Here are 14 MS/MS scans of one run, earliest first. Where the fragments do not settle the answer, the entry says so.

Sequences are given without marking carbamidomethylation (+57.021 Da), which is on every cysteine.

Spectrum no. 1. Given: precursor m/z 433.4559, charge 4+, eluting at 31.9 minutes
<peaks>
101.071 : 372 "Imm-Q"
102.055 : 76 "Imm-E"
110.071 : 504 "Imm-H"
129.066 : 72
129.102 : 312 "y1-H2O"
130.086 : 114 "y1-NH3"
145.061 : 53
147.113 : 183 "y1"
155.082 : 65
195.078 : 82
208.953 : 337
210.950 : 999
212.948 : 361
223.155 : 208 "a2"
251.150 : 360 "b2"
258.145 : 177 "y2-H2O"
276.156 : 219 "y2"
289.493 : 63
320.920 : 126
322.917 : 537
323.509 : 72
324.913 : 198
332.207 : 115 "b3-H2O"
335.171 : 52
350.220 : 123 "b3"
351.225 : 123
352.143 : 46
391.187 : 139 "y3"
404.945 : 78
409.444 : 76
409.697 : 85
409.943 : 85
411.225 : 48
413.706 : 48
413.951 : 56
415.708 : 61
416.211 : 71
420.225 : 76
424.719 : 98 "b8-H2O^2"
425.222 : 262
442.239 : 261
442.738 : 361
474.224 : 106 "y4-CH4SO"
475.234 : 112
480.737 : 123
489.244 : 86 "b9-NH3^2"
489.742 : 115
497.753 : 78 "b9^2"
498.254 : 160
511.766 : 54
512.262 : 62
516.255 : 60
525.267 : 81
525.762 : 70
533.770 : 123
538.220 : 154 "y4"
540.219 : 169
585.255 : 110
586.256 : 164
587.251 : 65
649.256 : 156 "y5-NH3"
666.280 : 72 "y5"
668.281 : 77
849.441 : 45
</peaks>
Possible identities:
1. HLVKEDGSQAQM[Oxidation]DEK (99%)
Chemical formula: C70H115N21O28S
Backbone bonds with an ion: 8 of 14
Residues the ladder does not order: H1-L2, K4-Q9

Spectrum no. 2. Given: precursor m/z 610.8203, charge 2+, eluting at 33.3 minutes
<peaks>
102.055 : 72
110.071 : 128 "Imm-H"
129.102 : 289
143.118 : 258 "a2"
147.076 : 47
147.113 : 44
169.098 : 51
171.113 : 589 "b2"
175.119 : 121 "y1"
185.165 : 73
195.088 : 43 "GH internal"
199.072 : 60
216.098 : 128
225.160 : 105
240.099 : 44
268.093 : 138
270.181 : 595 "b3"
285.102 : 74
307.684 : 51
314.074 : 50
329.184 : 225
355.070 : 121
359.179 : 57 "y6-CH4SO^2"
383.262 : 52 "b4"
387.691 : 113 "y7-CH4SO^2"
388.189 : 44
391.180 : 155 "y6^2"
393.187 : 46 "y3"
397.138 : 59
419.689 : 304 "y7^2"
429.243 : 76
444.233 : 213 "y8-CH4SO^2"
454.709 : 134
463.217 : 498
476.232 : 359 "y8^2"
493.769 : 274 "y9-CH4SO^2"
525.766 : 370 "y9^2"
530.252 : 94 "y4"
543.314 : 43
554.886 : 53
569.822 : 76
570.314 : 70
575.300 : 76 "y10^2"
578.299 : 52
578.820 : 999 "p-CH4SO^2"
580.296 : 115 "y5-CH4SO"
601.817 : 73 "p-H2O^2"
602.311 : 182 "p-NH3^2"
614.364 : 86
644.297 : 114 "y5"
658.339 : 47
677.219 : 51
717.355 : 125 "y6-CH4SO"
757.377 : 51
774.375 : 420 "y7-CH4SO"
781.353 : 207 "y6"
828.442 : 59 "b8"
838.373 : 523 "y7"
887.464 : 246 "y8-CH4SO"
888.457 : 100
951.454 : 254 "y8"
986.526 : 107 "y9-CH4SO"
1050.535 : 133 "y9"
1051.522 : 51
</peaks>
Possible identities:
1. AVVIGHNHAM[Oxidation]R (99%)
Chemical formula: C51H85N19O14S
Backbone bonds with an ion: 9 of 10
Residues the ladder does not order: A9-M10

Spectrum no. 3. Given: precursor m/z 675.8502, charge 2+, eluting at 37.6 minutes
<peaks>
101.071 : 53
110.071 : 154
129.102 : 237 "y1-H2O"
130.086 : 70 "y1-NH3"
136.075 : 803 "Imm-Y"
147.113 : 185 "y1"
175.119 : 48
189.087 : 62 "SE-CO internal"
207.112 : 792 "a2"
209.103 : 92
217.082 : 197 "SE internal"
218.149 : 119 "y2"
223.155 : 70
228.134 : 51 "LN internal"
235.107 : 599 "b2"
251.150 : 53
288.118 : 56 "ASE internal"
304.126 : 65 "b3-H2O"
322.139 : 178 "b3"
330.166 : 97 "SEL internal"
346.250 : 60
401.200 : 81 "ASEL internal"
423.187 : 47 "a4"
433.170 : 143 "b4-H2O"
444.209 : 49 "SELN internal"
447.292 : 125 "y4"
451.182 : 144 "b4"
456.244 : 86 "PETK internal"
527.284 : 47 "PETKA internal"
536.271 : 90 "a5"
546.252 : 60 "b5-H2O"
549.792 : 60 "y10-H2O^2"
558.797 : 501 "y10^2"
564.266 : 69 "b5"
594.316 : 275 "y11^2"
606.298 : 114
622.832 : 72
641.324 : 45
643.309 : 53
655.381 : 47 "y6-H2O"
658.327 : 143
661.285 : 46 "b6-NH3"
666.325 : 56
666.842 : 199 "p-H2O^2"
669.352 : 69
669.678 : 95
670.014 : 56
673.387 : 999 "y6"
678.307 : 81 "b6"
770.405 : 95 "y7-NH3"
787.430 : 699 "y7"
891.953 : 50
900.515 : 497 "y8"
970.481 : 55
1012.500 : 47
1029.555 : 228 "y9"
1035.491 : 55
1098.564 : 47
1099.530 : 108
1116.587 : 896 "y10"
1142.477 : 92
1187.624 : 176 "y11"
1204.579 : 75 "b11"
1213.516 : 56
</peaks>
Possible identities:
1. YASELNPETKAK (99%)
Chemical formula: C59H95N15O21
Backbone bonds with an ion: 9 of 11
Residues the ladder does not order: P7-E8, T9-K10

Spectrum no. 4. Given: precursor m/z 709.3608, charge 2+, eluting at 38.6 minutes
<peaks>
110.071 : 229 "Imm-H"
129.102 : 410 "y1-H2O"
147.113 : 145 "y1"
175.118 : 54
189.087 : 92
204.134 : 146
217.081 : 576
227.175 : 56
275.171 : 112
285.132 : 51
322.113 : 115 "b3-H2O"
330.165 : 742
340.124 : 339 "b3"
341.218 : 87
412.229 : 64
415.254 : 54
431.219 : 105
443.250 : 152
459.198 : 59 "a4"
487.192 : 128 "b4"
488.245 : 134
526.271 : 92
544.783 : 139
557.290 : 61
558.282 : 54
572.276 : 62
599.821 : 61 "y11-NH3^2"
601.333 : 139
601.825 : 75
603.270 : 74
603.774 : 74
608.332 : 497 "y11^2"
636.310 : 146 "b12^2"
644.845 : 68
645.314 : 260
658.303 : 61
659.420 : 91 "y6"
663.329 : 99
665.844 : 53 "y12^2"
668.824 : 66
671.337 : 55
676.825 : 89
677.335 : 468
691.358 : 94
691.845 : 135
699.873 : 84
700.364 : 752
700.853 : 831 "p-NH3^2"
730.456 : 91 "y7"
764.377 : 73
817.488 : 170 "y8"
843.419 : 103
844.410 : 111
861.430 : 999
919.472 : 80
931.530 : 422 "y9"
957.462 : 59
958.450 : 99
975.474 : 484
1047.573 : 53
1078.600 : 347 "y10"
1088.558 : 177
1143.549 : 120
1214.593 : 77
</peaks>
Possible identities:
1. SDHFNSASGVLRK (99%)
Chemical formula: C60H96N20O20
Backbone bonds with an ion: 8 of 12
Residues the ladder does not order: S8-R12

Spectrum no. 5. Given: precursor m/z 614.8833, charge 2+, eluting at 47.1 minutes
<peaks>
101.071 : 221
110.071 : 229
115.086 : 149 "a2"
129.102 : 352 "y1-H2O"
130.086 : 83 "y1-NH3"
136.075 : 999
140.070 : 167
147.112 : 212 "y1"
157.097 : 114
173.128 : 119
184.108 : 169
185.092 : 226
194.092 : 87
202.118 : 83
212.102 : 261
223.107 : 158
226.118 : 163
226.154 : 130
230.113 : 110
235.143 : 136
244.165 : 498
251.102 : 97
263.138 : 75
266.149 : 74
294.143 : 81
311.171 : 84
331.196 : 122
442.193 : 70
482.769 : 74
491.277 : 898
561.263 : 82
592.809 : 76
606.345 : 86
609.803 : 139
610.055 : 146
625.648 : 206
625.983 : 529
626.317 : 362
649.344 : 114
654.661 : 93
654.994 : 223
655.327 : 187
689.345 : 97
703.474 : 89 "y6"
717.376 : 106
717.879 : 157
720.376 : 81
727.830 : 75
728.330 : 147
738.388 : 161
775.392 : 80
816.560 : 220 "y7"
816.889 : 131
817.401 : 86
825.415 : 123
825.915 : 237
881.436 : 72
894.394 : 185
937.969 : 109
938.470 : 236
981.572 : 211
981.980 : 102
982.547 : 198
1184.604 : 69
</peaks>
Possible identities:
1. AANGVIIITTKK (70%)
2. AANGVILITTKK (20%)
The I/L forms fit the peaks equally well.

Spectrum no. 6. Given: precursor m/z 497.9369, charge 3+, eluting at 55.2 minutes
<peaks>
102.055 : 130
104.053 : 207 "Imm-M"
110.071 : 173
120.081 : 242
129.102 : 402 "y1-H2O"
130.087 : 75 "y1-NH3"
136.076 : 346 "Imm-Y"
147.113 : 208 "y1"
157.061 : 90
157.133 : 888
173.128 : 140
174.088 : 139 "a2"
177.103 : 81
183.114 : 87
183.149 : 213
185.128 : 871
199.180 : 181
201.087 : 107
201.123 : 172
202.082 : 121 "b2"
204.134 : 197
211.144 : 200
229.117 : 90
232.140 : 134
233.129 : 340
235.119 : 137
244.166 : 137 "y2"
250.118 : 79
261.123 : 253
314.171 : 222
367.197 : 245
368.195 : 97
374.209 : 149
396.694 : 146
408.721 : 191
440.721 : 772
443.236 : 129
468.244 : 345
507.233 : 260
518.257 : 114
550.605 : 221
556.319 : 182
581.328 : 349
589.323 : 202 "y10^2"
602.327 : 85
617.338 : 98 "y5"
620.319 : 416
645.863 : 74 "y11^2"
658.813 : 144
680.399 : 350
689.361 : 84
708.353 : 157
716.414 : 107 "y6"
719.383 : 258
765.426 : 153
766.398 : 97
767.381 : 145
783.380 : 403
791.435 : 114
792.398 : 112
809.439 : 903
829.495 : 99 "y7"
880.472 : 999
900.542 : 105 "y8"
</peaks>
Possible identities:
1. NSINYALVNKMPK (90%)
Chemical formula: C66H110N18O19S
Backbone bonds with an ion: 8 of 12
Residues the ladder does not order: N1-S2, N4-Y5, N9-M11
Likely interfering peptide: IAEVLTYGK [z=2] - b2 at 185.128, y2 at 204.134, b3 at 314.171, y3 at 367.197, y4 at 468.244, y5 at 581.328, y6 at 680.399, y7 at 809.439, y8 at 880.472

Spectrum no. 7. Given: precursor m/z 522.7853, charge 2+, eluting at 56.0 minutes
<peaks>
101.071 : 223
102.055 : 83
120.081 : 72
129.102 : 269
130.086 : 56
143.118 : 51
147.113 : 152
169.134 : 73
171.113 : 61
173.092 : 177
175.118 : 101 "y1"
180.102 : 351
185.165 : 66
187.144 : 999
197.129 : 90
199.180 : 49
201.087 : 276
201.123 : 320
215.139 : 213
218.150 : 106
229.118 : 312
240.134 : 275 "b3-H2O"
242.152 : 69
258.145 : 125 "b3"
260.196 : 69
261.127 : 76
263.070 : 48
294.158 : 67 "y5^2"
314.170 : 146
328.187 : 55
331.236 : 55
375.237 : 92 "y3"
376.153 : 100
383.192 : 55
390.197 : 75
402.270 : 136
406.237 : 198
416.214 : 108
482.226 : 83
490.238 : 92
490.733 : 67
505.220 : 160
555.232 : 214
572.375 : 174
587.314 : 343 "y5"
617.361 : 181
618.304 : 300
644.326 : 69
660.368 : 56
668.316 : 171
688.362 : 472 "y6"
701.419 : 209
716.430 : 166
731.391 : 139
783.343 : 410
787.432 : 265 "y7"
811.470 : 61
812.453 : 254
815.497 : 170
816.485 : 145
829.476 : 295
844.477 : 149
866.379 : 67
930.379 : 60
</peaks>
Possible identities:
1. GSLVTPDSLR (98%)
Chemical formula: C44H77N13O16
Backbone bonds with an ion: 5 of 9
Residues the ladder does not order: G1-L3, P6-D7, S8-L9
Likely interfering peptide: TLQEGIALAK [z=2] - y1 at 147.113, b2 at 215.139, y2 at 218.150, y3 at 331.236, y4 at 402.270, y6 at 572.375, y7 at 701.419, y8 at 829.476

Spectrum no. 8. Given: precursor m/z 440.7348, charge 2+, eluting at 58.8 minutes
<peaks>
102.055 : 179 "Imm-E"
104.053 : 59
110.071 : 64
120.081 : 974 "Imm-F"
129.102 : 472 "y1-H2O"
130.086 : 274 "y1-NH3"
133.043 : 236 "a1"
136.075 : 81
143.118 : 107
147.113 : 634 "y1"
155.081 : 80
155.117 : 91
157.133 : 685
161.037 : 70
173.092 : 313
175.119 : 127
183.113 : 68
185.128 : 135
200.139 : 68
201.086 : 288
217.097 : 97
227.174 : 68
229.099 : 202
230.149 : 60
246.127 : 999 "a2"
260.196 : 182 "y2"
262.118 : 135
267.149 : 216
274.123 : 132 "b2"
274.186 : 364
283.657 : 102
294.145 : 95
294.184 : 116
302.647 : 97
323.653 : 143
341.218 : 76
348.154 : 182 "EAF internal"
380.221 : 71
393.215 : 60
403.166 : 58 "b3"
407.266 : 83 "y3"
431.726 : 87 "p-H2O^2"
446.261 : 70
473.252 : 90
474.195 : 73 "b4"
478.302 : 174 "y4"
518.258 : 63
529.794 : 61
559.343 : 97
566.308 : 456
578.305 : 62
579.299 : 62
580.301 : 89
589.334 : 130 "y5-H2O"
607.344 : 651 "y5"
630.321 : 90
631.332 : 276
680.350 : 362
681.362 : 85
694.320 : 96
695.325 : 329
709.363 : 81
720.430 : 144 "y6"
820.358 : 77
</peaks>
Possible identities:
1. CIEAFIK (99%)
Chemical formula: C40H65N9O11S
Backbone bonds with an ion: 6 of 6
Residues the ladder does not order: none

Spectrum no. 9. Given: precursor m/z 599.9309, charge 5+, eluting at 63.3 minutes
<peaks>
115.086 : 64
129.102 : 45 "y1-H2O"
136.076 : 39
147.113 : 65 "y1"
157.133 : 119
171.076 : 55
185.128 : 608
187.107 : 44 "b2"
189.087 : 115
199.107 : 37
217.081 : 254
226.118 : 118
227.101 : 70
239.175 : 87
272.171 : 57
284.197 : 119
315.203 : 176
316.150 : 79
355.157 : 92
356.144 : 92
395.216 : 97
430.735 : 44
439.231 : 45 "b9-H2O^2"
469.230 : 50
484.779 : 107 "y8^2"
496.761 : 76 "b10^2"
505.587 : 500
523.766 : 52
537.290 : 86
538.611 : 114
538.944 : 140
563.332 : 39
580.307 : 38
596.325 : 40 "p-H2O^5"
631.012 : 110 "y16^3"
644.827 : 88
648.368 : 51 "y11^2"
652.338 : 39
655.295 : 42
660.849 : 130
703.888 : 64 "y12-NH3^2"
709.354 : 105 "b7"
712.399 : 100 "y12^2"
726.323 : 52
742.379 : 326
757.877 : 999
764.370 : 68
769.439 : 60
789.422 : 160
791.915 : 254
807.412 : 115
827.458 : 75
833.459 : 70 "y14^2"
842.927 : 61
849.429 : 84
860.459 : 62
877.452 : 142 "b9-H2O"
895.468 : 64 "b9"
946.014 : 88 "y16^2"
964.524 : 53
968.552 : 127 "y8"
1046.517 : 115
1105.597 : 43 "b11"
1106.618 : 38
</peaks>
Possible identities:
1. VSTVHNAVSPLPQEIQDIVPQKKPNEK (90%)
Chemical formula: C132H219N37O42
Backbone bonds with an ion: 10 of 26
Residues the ladder does not order: V1-S2, T3-A7, V8-S9, P12-Q13, E14-I15, D17-V19, P20-E26
Likely interfering peptide: TDVYENLHAAGVVDPAK [z=3] - b2 at 217.081, y3 at 315.203, b3 at 316.150, y9 at 827.458, y10 at 964.524

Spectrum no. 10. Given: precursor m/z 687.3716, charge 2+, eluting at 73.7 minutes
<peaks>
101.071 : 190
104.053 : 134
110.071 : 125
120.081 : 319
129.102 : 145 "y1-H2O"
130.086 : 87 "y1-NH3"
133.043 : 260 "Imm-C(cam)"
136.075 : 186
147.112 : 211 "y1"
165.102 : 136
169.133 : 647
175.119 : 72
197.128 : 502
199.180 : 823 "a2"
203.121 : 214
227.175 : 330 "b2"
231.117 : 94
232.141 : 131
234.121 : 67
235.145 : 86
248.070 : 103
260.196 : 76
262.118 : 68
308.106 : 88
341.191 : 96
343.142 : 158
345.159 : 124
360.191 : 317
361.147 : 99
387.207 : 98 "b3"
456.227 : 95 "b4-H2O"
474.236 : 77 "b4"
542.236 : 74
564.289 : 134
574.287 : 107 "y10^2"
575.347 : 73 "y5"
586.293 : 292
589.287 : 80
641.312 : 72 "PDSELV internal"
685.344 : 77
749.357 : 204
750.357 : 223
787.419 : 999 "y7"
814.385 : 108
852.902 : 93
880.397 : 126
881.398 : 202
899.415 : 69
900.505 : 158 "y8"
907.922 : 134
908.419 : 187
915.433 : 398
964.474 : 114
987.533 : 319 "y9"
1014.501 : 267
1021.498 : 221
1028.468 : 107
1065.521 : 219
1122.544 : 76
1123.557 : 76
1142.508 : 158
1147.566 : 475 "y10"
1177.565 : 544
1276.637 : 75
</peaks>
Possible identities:
1. LLCSLPDSELVK (99%)
Chemical formula: C60H104N14O20S
Backbone bonds with an ion: 6 of 11
Residues the ladder does not order: P6-D7, S8-V11
Likely interfering peptide: MVNFMYPAADGR [z=2] - y1 at 175.119, b2 at 231.117, y2 at 232.141, b3 at 345.159, y6 at 586.293, y7 at 749.357, y8 at 880.397

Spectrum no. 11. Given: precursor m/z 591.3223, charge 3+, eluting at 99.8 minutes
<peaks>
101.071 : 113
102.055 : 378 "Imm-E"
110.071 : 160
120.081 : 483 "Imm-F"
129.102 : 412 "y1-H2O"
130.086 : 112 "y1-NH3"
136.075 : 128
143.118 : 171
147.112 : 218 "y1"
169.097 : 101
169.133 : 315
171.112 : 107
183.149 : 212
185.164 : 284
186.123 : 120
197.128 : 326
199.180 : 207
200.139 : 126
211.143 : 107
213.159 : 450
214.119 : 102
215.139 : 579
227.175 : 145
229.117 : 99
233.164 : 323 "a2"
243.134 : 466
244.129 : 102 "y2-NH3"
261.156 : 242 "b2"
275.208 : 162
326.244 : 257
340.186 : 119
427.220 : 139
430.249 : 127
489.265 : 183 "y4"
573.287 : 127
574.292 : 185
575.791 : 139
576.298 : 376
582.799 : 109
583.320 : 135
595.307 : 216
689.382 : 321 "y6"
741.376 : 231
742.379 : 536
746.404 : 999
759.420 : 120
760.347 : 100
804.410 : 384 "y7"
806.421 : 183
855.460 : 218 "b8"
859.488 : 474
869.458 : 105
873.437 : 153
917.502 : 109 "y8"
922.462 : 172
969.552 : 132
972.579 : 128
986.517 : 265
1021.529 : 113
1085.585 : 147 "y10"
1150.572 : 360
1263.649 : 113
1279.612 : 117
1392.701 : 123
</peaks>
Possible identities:
1. IFPIESPAIDSIEVNK (85%)
Chemical formula: C81H130N18O26
Backbone bonds with an ion: 7 of 15
Residues the ladder does not order: I1-F2, P3-S6, P7-A8, S11-I12, E13-N15

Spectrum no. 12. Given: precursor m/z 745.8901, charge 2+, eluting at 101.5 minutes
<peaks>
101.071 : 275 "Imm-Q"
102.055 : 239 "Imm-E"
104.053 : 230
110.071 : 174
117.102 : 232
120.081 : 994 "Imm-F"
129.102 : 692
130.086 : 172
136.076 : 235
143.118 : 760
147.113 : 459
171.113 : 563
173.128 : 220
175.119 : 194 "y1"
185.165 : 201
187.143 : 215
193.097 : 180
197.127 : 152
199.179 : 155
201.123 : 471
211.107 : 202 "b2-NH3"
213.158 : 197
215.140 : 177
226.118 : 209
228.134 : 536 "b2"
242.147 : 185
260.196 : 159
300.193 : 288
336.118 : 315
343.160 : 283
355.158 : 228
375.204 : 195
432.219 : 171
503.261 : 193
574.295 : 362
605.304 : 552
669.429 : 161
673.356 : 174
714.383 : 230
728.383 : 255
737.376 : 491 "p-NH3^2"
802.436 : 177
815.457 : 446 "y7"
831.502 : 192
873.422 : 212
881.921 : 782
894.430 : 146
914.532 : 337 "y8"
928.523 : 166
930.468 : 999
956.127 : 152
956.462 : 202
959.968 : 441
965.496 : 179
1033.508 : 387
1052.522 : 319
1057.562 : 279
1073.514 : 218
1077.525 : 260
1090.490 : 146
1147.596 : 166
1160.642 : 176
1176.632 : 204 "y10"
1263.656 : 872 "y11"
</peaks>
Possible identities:
1. VQSDFVELLEGVR (90%)
Chemical formula: C66H107N17O22
Backbone bonds with an ion: 5 of 12
Residues the ladder does not order: V1-Q2, D4-F5, E7-V12
Likely interfering peptide: GIFGVSSDMRELEAAVAAGNNK [z=3] - y1 at 147.113, b2 at 171.113, b4 at 375.204, y4 at 432.219, y6 at 574.295, y11 at 1057.562

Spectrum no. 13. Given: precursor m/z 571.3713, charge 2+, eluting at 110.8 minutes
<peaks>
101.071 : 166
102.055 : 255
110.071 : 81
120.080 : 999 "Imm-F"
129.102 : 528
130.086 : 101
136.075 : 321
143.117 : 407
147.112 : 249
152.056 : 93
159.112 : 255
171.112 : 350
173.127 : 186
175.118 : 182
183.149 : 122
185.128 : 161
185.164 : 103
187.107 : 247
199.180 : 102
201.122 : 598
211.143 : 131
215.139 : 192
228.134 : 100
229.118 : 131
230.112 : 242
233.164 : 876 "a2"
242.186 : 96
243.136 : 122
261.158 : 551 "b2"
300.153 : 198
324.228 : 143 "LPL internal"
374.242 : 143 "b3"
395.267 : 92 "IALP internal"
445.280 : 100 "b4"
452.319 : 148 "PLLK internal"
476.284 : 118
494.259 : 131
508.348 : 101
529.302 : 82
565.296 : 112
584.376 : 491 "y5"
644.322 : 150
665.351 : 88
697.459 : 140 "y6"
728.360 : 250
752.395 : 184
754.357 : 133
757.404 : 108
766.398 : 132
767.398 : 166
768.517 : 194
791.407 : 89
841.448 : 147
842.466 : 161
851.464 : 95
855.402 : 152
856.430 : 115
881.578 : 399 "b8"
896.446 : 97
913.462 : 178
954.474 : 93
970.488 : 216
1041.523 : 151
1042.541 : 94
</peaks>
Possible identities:
1. FIIALPLLKN (99%)
Chemical formula: C57H96N12O12
Backbone bonds with an ion: 5 of 9
Residues the ladder does not order: F1-I2, P6-L8, K9-N10
Likely interfering peptide: VAELYAAFEK [z=2] - y1 at 147.112, b2 at 171.112, b3 at 300.153, y4 at 494.259, y5 at 565.296, y6 at 728.360, y7 at 841.448, y8 at 970.488, y9 at 1041.523

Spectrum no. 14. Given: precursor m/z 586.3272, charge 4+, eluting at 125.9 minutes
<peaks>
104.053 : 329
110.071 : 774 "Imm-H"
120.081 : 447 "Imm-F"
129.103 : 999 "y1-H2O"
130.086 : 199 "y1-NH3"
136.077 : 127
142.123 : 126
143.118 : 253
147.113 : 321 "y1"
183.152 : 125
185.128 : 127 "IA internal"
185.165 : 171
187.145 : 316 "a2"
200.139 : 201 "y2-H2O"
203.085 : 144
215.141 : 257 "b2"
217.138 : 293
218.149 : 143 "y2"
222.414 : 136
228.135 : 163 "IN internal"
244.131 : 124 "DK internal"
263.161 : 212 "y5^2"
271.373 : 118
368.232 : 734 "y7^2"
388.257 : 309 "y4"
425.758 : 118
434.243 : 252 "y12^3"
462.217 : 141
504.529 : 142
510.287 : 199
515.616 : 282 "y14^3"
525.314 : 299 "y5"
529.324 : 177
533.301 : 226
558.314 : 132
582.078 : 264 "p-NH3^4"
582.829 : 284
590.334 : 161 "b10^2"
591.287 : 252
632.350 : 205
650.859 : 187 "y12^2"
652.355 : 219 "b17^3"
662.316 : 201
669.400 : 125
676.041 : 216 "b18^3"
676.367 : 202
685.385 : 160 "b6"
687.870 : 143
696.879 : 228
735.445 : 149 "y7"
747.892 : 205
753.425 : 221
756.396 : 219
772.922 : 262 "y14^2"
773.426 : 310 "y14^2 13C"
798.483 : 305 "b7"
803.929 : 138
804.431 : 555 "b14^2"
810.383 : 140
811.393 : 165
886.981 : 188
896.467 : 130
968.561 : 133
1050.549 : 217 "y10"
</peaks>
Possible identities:
1. LTDKINIPFHIAEDPLHAVAK (99%)
Chemical formula: C108H172N28O30
Backbone bonds with an ion: 12 of 20
Residues the ladder does not order: L1-T2, D3-N6, P8-F9, A12-D14, P15-L16

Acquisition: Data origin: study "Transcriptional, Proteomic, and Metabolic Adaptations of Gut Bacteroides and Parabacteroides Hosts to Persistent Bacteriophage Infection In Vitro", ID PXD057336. For digestion, trypsin was used. For these measurements the instrument was Orbitrap Exploris 480 and fragmentation was done by HCD.